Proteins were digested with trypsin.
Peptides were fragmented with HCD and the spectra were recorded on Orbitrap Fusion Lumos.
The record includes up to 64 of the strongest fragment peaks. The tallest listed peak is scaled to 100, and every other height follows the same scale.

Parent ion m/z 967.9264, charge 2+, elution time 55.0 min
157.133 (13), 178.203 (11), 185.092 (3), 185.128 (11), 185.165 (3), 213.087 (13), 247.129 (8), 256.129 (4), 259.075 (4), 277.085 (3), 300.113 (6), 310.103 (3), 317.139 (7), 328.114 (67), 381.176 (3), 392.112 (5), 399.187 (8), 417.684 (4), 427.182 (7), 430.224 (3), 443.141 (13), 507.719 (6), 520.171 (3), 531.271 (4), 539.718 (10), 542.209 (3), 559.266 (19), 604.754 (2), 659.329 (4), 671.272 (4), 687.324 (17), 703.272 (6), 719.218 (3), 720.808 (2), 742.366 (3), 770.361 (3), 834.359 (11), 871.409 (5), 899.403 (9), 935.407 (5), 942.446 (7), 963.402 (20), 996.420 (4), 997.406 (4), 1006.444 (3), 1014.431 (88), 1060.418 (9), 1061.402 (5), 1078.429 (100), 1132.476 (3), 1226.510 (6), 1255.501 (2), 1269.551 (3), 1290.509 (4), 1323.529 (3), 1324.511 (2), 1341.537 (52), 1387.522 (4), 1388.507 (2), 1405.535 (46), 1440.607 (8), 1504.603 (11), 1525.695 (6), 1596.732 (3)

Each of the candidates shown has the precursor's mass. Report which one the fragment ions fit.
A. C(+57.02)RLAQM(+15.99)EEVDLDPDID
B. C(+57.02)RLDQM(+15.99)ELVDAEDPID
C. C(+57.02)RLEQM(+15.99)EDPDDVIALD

Chosen: C (C(+57.02)RLEQM(+15.99)EDPDDVIALD).

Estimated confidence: very strong
Interpreted peaks:
y2+: 247.129
b2+: 317.139
b3+: 430.224
b4+: 559.266
b5+: 687.324
b6+: 834.359
b7+: 963.402
b8+: 1078.429
b8++: 539.718
b10+: 1290.509
b11+: 1405.535
b11++: 703.272
b12+: 1504.603
y7-H2O+: 742.366
b2-NH3+: 300.113
b6-CH4SO+: 770.361
b7-CH4SO+: 899.403
b8-CH4SO+: 1014.431
b8-H2O+: 1060.418
b8-NH3+: 1061.402
b10-CH4SO+: 1226.510
b11-CH4SO+: 1341.537
b11-H2O+: 1387.522
b11-NH3+: 1388.507
b12-CH4SO+: 1440.607
a4+: 531.271
a5+: 659.329
a7+: 935.407
int IA-CO: 157.133
int DP-CO: 185.092
int IA: 185.128
int DP: 213.087
int M(+15.99)E-H2O: 259.075
int M(+15.99)E: 277.085
int DPD: 328.114
int M(+15.99)ED: 392.112
int PDDV: 427.182
int DPDD: 443.141
int QM(+15.99)ED: 520.171